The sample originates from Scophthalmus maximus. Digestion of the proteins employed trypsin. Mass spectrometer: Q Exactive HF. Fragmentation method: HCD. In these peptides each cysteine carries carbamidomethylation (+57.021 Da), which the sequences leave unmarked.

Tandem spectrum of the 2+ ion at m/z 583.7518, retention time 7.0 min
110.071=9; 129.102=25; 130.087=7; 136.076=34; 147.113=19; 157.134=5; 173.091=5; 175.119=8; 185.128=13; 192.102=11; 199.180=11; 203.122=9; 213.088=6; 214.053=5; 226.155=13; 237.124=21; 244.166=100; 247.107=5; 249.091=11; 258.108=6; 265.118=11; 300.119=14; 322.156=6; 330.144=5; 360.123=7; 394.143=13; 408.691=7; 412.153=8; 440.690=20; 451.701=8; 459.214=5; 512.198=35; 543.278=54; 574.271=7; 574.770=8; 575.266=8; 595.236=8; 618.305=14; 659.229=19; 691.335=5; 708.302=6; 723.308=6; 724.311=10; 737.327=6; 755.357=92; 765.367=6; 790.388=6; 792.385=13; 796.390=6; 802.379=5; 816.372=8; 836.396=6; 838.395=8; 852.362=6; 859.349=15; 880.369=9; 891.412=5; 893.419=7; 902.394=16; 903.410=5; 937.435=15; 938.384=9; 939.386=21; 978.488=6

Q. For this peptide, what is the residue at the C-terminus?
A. Lysine (K)

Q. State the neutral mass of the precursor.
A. 1165.489 Da [(m/z − 1.00728) × 2].

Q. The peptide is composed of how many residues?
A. Number of residues: 10.

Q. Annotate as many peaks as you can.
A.
129.102: y1-H2O
130.087: y1-NH3
136.076: immonium Y
147.113: y1
213.088: int(PD)
226.155: y2-H2O
237.124: a2
244.166: y2
247.107: b2-H2O
249.091: int(TM[Oxidation])
265.118: b2
300.119: int(DPS)
360.123: int(M[Oxidation]PD)
394.143: b3-H2O
412.153: b3
451.701: y8(2+)
512.198: int(PDPSD)
543.278: y5
755.357: y7
838.395: y8-CH4SO
859.349: b8-CH4SO
902.394: y8

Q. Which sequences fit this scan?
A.
1. YTM[Oxidation]PDPSDPK (90%)

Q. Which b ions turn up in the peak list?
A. b2 and b3.

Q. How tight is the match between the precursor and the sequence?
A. Calculation gives m/z 583.7553, hence an error of -6.1 ppm.

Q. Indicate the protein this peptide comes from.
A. Aspartate--tRNA ligase, cytoplasmic (DARS1, A0A2U9C8F6), residues 432 to 441 (other genes whose proteins hold it: 1).